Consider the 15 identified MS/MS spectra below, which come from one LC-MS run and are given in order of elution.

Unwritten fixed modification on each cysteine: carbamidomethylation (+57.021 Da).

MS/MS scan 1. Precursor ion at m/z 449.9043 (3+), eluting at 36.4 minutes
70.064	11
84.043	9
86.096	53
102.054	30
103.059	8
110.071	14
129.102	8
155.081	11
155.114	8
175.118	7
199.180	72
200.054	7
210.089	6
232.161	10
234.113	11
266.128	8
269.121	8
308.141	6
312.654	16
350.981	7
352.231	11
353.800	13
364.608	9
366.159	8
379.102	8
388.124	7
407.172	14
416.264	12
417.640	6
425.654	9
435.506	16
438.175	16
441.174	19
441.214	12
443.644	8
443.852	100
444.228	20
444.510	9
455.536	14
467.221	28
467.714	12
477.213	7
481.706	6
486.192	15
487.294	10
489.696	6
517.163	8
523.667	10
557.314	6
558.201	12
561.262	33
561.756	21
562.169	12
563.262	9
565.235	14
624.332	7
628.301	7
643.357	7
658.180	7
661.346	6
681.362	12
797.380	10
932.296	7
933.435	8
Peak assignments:
- imm E-H2O, 84.043
- imm L/I, 86.096
- imm E, 102.054
- imm H, 110.071
- y(1), 175.118
- a(2), 199.180
- y(3)^2+, 234.113
- precursor-NH3^3+, 444.228
- y(3), 467.221
- y(9)^2+, 561.262
- y(7), 933.435
Ranking:
1. LITSHDTLYER (98%)
Modifications: none
Elemental formula: C59H94N16O20
Protein: GTPase HflX (hflX, I3R4H4)
Protein positions: 300-310
Protein's organism: Haloferax mediterranei

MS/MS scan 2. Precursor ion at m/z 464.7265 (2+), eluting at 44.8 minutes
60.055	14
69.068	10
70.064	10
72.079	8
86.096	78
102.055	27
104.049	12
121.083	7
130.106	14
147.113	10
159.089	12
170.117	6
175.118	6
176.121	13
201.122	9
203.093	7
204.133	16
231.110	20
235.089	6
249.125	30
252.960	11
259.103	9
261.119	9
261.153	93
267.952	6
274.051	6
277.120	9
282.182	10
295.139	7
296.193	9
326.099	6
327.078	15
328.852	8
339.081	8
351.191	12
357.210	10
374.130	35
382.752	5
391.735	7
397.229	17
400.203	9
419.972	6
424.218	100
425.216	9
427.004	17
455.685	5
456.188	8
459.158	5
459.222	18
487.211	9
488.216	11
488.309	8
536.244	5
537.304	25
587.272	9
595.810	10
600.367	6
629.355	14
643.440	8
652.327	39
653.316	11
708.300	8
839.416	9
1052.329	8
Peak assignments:
- imm L/I, 86.096
- a(1), 102.055
- y(1), 147.113
- y(2), 204.133
- a(2), 249.125
- b(2)-H2O, 259.103
- y(3), 261.153
- b(2), 277.120
- b(3)-H2O, 374.130
- y(7)^2+, 400.203
- y(4), 424.218
- b(4)-H2O, 487.211
- y(5), 537.304
- y(6), 652.327
Ranking:
1. EFDLYGGK (99%)
Modifications: none
Elemental formula: C43H61N9O14
Protein: NfeD family protein (HFX_0769, I3R2N2)
Protein positions: 84-91
Protein's organism: Haloferax mediterranei

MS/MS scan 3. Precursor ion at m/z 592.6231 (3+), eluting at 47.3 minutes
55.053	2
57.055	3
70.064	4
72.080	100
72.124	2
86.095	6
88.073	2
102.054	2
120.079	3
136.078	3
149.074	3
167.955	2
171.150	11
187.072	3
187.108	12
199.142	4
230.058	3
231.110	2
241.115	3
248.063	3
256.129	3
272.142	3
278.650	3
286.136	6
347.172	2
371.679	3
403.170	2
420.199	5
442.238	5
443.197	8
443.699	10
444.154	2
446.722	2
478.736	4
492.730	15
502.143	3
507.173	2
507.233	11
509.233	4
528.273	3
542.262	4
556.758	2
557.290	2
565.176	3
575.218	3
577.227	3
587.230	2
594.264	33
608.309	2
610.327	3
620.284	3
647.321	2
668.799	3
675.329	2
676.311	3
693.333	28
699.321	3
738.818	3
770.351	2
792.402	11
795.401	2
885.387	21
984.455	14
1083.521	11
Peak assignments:
- imm P, 70.064
- imm V, 72.080
- internal VV-CO, 171.150
- b(2), 187.072
- internal VS, 187.108
- internal VV, 199.142
- b(3), 286.136
- y(6)^2+, 347.172
- y(3)-NH3, 403.170
- y(3), 420.199
- b(4), 442.238
- b(8)^2+, 443.197
- internal PACD, 444.154
- b(9)^2+, 492.730
- y(4), 507.233
- b(10)^2+, 542.262
- y(5), 594.264
- b(6), 610.327
- y(6)-H2O, 675.329
- y(6)-NH3, 676.311
- y(6), 693.333
- b(7), 770.351
- y(7), 792.402
- y(14)^2+, 795.401
- b(8), 885.387
- b(9), 984.455
- b(10), 1083.521
Ranking:
1. DAVRPACDVVVSSMNR (99%)
Modifications: only the fixed ones
Elemental formula: C71H122N24O25S2
Protein: phosphoserine phosphatase (serB, I3R8R1)
Protein positions: 185-200
Protein's organism: Haloferax mediterranei

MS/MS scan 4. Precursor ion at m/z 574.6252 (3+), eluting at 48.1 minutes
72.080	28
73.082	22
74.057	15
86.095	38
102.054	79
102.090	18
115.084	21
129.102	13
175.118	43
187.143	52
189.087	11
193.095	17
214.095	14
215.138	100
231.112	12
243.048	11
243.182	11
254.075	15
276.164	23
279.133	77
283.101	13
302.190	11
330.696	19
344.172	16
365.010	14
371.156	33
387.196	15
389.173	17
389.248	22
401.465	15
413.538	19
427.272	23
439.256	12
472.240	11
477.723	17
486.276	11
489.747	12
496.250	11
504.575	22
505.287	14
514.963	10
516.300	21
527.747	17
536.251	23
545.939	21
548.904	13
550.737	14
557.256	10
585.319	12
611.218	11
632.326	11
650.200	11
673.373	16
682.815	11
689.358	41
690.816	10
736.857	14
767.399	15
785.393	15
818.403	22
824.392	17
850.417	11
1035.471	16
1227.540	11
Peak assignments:
- imm V, 72.080
- imm L/I, 86.095
- imm E, 102.054
- y(1), 175.118
- a(2), 187.143
- b(2), 215.138
- y(2), 276.164
- y(3), 389.248
- b(5), 516.300
- y(5), 632.326
- y(6), 689.358
- b(8)-H2O, 785.393
- y(7), 818.403
Ranking:
1. TLTVTATDTEGNELTR (99%)
Modifications: none
Elemental formula: C70H120N20O30

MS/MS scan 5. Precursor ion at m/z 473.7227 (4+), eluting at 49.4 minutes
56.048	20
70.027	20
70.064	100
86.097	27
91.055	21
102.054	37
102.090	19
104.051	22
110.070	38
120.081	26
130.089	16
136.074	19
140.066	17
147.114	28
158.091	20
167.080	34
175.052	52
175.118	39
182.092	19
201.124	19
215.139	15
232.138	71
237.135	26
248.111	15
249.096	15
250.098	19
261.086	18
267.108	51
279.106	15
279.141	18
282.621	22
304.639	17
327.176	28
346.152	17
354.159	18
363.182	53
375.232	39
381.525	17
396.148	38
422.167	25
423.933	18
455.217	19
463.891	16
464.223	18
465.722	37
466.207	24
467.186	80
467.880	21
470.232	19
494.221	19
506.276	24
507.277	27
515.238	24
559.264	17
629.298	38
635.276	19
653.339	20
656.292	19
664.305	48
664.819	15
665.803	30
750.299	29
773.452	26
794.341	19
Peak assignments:
- imm P, 70.064
- imm L/I, 86.097
- a(1), 102.054
- imm M, 104.051
- imm H, 110.070
- y(1)-NH3, 158.091
- y(1), 175.118
- y(3)^2+, 182.092
- y(2), 232.138
- internal VH, 237.135
- b(2)-H2O, 249.096
- b(2), 267.108
- b(5)^2+, 282.621
- y(3)-NH3, 346.152
- y(3), 363.182
- y(10)^3+, 381.525
- b(3), 396.148
- b(4), 467.186
- y(9)^2+, 515.238
- y(11)^2+, 629.298
- b(6), 635.276
- b(12)-H2O^2+, 656.292
- y(6), 664.305
- y(12)^2+, 664.819
- b(7), 750.299
Ranking:
1. EHEAPADLVHETAEMGR (99%)
Modifications: none
Elemental formula: C78H122N24O29S
Protein: Pyridoxal 5'-phosphate synthase subunit PdxS (snz1, I3R722)
Protein positions: 196-212
Protein's organism: Haloferax mediterranei

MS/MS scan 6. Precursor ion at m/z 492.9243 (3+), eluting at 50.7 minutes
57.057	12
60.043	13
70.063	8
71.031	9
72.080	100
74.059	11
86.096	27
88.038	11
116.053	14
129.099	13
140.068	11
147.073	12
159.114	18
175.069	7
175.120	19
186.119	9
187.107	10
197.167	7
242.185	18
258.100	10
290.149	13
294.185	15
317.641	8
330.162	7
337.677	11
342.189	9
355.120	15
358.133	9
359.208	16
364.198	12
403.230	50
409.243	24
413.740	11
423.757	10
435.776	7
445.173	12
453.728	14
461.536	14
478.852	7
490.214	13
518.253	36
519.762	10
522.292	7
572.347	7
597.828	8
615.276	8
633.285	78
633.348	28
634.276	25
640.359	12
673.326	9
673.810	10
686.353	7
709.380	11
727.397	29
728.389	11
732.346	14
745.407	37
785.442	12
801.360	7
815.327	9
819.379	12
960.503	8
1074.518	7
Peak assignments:
- imm V, 72.080
- imm T, 74.059
- imm L/I, 86.096
- imm D, 88.038
- internal SV-CO, 159.114
- y(1), 175.120
- internal SV, 187.107
- b(2), 242.185
- y(2), 290.149
- b(7)-H2O^2+, 364.198
- y(3), 403.230
- b(8)-H2O^2+, 413.740
- y(4), 518.253
- y(5)-H2O, 615.276
- y(5), 633.285
- b(6)-H2O, 640.359
- y(12)-H2O^2+, 673.326
- b(7)-H2O, 727.397
- b(7)-NH3, 728.389
- y(6), 732.346
- b(7), 745.407
- y(7)-H2O, 801.360
- y(7), 819.379
- b(10), 1074.518
Ranking:
1. LKLDTSSVDDIDR (99%)
Modifications: none
Elemental formula: C61H105N17O25
Protein: Permease (HFX_2117, I3R6E8)
Protein positions: 212-224
Protein's organism: Haloferax mediterranei

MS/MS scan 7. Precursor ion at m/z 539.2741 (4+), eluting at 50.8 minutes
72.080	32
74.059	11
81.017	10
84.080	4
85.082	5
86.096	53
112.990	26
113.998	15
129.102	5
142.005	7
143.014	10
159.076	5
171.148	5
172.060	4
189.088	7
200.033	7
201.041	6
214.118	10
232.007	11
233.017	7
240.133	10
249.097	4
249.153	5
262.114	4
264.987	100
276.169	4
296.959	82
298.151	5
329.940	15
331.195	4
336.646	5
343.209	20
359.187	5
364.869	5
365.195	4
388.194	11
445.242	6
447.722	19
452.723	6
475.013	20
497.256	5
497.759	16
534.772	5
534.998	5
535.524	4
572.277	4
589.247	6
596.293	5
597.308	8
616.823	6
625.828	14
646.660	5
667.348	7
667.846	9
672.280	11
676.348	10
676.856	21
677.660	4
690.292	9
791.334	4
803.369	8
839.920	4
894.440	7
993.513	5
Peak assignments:
- imm V, 72.080
- imm T, 74.059
- imm K-NH3, 84.080
- imm L/I, 86.096
- a(2), 189.088
- y(5)^2+, 298.151
- b(6)-H2O^2+, 336.646
- y(3), 343.209
- y(10)^3+, 364.869
- y(8)^2+, 447.722
- b(8)^2+, 452.723
- y(9)^2+, 497.256
- precursor-H2O^4+, 534.772
- b(11)-H2O^2+, 572.277
- b(5), 589.247
- y(11)^2+, 597.308
- y(12)-H2O^2+, 616.823
- y(12)^2+, 625.828
- y(18)^3+, 646.660
- y(13)-H2O^2+, 667.348
- y(13)-NH3^2+, 667.846
- b(6)-H2O, 672.280
- y(13)^2+, 676.348
- b(6), 690.292
- b(7), 803.369
- b(16)-H2O^2+, 839.920
- y(8), 894.440
- y(9), 993.513
Ranking:
1. SEEKDTITGTVVGIEHDPAR (99%)
Modifications: none
Elemental formula: C90H148N26O35
Protein: Large ribosomal subunit protein uL2 (rpl2P, I3R7Q6)
Protein positions: 33-52
Protein's organism: Haloferax mediterranei

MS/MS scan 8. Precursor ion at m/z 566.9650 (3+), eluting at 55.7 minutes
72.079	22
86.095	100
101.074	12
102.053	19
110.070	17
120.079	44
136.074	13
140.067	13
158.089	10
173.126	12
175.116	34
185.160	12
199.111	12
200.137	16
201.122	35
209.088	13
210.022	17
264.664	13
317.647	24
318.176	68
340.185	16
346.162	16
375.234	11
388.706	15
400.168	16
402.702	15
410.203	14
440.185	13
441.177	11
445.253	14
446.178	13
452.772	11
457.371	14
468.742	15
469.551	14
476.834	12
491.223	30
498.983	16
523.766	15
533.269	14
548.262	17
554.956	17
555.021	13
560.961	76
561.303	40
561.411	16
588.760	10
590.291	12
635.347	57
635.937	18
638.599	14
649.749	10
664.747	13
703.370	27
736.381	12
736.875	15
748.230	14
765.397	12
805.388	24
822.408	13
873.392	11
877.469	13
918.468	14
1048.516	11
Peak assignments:
- imm V, 72.079
- imm L/I, 86.095
- imm E, 102.053
- imm H, 110.070
- imm Y, 136.074
- y(1)-NH3, 158.089
- internal SL-CO, 173.126
- y(1), 175.116
- a(2), 200.137
- internal SL, 201.122
- b(6)-H2O^2+, 317.647
- y(5)^2+, 318.176
- internal IEP, 340.185
- b(7)-H2O^2+, 346.162
- y(3), 375.234
- b(8)-H2O^2+, 402.702
- b(4)-H2O, 410.203
- b(10)-H2O^2+, 523.766
- precursor-H2O^3+, 560.961
- y(5), 635.347
- y(13)^2+, 736.381
- b(8)-NH3, 805.388
- b(8), 822.408
- y(7), 877.469
- b(9)-NH3, 918.468
Ranking:
1. QVAEHSGLIEPYSLR (90%)
Modifications: none
Elemental formula: C75H119N21O24
Protein: Uncharacterized protein (HFX_1678, I3R574)
Protein positions: 21-35
Protein's organism: Haloferax mediterranei

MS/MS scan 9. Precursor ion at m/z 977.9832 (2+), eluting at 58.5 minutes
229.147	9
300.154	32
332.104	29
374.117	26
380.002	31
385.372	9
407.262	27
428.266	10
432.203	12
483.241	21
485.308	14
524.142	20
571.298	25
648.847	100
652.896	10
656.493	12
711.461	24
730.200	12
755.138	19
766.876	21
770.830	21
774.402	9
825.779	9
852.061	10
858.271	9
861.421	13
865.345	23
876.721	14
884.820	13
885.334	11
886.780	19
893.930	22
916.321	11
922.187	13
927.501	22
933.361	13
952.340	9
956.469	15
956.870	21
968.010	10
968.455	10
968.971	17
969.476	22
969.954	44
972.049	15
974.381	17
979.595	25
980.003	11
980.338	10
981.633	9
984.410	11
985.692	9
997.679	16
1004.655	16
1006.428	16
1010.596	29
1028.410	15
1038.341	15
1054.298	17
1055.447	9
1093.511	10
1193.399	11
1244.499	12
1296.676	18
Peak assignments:
- b(3), 300.154
- internal EDE, 374.117
- y(3), 428.266
- y(12)^2+, 648.847
- y(6), 711.461
- precursor-H2O^2+, 968.971
- precursor-NH3^2+, 969.476
- y(9), 1010.596
- b(12), 1244.499
- y(12), 1296.676
Ranking:
1. GLEDEDGNDIADVAIRPR (90%)
Modifications: none
Elemental formula: C80H131N25O32

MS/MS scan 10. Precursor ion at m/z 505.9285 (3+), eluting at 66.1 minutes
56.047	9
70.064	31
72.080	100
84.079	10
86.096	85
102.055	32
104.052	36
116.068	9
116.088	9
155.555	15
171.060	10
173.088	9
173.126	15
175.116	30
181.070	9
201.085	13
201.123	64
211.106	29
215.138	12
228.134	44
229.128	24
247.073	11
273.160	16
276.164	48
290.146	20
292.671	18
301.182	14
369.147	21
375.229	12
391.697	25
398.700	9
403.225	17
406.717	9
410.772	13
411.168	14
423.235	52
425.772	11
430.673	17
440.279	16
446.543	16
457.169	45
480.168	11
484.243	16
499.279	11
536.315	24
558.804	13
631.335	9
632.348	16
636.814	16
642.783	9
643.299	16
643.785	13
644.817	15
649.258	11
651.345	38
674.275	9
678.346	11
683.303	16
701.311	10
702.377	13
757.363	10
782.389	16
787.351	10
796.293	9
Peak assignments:
- imm P, 70.064
- imm V, 72.080
- imm L/I, 86.096
- imm E, 102.055
- y(1), 175.116
- b(2)-NH3, 211.106
- b(2), 228.134
- y(2), 290.146
- y(3), 403.225
- y(5), 631.335
- y(12)^2+, 644.817
- b(7)-H2O, 683.303
- b(7), 701.311
- y(6), 702.377
Ranking:
1. VQPDSSSLAEVLDR (99%)
Modifications: none
Elemental formula: C63H106N18O25
Protein: Gas vesicle protein A (gvpA, P23761)
Protein positions: 2-15
Protein's organism: Haloferax mediterranei

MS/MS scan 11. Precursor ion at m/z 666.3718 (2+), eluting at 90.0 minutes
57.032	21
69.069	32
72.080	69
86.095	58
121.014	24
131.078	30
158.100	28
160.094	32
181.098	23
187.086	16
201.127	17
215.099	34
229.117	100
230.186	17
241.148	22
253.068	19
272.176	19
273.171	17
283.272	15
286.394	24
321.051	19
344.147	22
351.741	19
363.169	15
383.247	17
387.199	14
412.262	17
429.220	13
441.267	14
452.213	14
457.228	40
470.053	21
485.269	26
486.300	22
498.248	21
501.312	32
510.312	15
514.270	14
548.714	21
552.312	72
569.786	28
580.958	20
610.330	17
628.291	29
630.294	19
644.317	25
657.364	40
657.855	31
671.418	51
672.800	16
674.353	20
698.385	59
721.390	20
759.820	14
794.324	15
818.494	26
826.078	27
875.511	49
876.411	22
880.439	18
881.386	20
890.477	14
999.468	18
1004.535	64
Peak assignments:
- imm V, 72.080
- imm L/I, 86.095
- b(2), 229.117
- internal DVE, 344.147
- b(4), 457.228
- y(4), 501.312
- y(10)^2+, 552.312
- precursor-H2O^2+, 657.364
- precursor-NH3^2+, 657.855
- y(6), 671.418
- y(7), 818.494
- y(8), 875.511
Ranking:
1. IDVEGFGLNVLR (99%)
Modifications: none
Elemental formula: C60H98N16O18
Protein: FkbM family methyltransferase (HFX_0838, I3R2U9)
Protein positions: 180-191
Protein's organism: Haloferax mediterranei

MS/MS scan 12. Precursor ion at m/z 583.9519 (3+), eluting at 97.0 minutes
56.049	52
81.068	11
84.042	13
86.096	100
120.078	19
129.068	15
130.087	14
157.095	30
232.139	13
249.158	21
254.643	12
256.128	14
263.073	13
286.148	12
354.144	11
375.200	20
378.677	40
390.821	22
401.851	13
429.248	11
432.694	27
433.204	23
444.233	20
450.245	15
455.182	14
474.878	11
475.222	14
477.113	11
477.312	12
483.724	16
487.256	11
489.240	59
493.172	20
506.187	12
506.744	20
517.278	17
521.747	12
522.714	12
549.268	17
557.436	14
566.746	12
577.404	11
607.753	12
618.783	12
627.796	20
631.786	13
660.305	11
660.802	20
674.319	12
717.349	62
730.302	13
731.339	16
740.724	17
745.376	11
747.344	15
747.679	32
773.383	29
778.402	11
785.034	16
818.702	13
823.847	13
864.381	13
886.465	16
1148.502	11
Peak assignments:
- imm L/I, 86.096
- a(2), 157.095
- b(3), 256.128
- y(2)-NH3, 286.148
- internal PAFL, 429.248
- y(7)^2+, 432.694
- y(4), 489.240
- y(6), 717.349
- b(7), 773.383
- y(7), 864.381
- b(8), 886.465
Ranking:
1. SPAFLQELM[Oxidation]DLGEQR (90%)
Modifications: oxidation on M9
Elemental formula: C75H120N20O26S
Protein: Patatin (rssA, I3RBH0)
Protein positions: 299-313
Protein's organism: Haloferax mediterranei

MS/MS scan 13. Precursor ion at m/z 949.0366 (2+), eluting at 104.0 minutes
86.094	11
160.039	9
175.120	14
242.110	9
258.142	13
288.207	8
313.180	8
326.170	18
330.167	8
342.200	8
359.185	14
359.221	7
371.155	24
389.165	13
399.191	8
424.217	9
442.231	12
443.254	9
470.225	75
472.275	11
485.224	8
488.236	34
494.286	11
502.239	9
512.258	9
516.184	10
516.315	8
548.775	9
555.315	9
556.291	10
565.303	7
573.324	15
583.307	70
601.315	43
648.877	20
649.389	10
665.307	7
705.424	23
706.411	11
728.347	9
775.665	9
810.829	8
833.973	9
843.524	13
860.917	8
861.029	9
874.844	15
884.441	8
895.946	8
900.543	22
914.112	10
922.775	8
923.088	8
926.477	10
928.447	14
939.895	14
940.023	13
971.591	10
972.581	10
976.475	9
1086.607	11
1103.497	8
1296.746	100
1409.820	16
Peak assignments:
- imm L/I, 86.094
- y(1), 175.120
- internal GTV, 258.142
- y(2), 288.207
- internal PID, 326.170
- internal IEV, 342.200
- b(4)-H2O, 371.155
- b(4), 389.165
- b(5)-H2O, 470.225
- b(5), 488.236
- y(4), 516.315
- a(6), 573.324
- b(6)-H2O, 583.307
- b(6), 601.315
- y(12)^2+, 648.877
- y(13)^2+, 705.424
- y(7), 843.524
- y(8), 900.543
- b(9), 926.477
- precursor-H2O^2+, 940.023
- y(9), 971.591
- y(10), 1086.607
- y(12), 1296.746
- y(13), 1409.820
Ranking:
1. ETGTVLPIDAGLTIEVLR (99%)
Modifications: none
Elemental formula: C84H145N21O28

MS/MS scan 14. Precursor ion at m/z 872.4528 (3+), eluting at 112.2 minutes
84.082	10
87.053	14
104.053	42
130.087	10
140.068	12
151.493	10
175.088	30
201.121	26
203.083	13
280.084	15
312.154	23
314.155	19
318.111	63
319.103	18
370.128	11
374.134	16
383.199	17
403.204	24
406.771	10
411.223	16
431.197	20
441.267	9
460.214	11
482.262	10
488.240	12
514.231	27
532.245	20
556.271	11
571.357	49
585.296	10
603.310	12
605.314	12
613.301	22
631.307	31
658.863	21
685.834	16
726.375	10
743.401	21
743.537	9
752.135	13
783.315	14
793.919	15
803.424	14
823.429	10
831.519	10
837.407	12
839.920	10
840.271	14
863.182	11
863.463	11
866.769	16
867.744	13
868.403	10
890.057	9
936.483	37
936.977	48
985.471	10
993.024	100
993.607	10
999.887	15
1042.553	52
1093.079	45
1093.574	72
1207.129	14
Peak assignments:
- imm M, 104.053
- a(2), 175.088
- internal TV, 201.121
- b(2), 203.083
- b(3), 318.111
- a(4), 403.204
- y(7)^2+, 406.771
- b(4), 431.197
- b(5)-H2O, 514.231
- b(5), 532.245
- y(5), 571.357
- b(6)-H2O, 613.301
- b(6), 631.307
- b(7)-H2O, 726.375
- y(13)^2+, 743.401
- y(15)-NH3^2+, 863.463
- precursor-NH3^3+, 866.769
- y(16)^2+, 936.483
- y(16)^2+ isotope, 936.977
- y(17)^2+, 993.024
- y(18)^2+, 1042.553
- y(19)^2+, 1093.079
- y(19)^2+ isotope, 1093.574
- y(21)^2+, 1207.129
Ranking:
1. MADLTVLEEQGLCDLDKLPVSIR (90%)
Modifications: only the fixed ones
Elemental formula: C112H191N29O38S2
Protein: Aconitate hydratase (acnA, I3R1X8)
Protein positions: 22-44
Protein's organism: Haloferax mediterranei

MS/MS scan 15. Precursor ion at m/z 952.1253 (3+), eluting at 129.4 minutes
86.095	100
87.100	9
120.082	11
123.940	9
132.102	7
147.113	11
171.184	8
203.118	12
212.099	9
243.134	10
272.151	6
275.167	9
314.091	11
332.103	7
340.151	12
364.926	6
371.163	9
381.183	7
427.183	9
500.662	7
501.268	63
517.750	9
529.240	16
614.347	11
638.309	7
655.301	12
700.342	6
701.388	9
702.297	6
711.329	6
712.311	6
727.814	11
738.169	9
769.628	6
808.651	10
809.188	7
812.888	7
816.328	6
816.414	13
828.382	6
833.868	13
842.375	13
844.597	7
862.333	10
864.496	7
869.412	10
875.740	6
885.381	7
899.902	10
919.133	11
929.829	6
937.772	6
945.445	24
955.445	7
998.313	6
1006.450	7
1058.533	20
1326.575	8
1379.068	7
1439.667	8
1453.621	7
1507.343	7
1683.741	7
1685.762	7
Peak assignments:
- imm L/I, 86.095
- imm L/I isotope, 87.100
- y(1), 147.113
- a(2), 203.118
- internal EL, 243.134
- y(3), 275.167
- y(5), 501.268
- b(5), 529.240
- y(6), 614.347
- internal PNSPEL, 638.309
- y(7), 701.388
- y(8), 816.414
- y(9), 945.445
- y(10), 1058.533
- b(12), 1326.575
- b(13), 1439.667
- b(15), 1683.741
Ranking:
1. VMPNSPELDLDDLEDLLEDSLPEGAK (90%)
Modifications: none
Elemental formula: C122H196N28O48S
Protein: Elongation factor 1-beta (tef1B, I3R880)
Protein positions: 10-35
Protein's organism: Haloferax mediterranei

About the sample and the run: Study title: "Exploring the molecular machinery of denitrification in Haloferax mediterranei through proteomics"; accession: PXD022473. The sample material stems from Haloferax mediterranei ATCC 33500. The digest was prepared with trypsin. Fragmentation used: CID.